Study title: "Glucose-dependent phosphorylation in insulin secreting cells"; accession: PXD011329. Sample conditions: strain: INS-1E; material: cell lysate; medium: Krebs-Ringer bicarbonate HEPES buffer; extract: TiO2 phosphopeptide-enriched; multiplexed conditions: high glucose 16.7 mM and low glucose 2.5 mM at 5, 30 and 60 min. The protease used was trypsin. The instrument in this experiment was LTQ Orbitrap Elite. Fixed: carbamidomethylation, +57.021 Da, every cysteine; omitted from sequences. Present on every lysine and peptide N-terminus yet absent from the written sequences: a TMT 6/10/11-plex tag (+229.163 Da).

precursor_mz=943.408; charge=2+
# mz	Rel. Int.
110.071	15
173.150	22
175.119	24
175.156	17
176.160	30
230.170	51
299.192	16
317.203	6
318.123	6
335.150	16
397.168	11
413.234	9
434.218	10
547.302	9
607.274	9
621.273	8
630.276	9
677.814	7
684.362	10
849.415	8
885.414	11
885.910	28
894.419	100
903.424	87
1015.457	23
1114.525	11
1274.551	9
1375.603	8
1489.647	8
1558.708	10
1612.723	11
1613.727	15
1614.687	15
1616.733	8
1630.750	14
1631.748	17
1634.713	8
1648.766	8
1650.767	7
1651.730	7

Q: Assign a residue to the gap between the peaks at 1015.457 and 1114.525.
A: The gap equals 99.068 and corresponds to valine (V), which has a residue mass of 99.068.

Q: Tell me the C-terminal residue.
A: The residue is arginine (R).

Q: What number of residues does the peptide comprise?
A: Number of residues: 13.

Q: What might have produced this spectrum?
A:
  S[+79.9663]NTCVGCNHLVCR: very strong, 99%

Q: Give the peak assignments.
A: immonium H at 110.07 | y1 at 175.12 | cleaved tag at 230.17 | y2-NH3 at 318.12 | y2 at 335.15 | b1 at 397.17 | b2-H3PO4 at 413.23 | y3 at 434.22 | y4 at 547.30 | b9-H3PO4^2+ at 621.27 | b10-H3PO4^2+ at 677.81 | y5 at 684.36 | prec-H3PO4^2+ at 894.42 | y8 at 1015.46 | y9 at 1114.53 | y10 at 1274.55 | y11 at 1375.60 | y12 at 1489.65 | b12-H3PO4 at 1613.73

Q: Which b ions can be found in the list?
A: b1.

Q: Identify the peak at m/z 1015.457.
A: The peak at m/z 1015.457 is assigned to y8, which represents the last 8 residues (GCNHLVCR), charge 1+.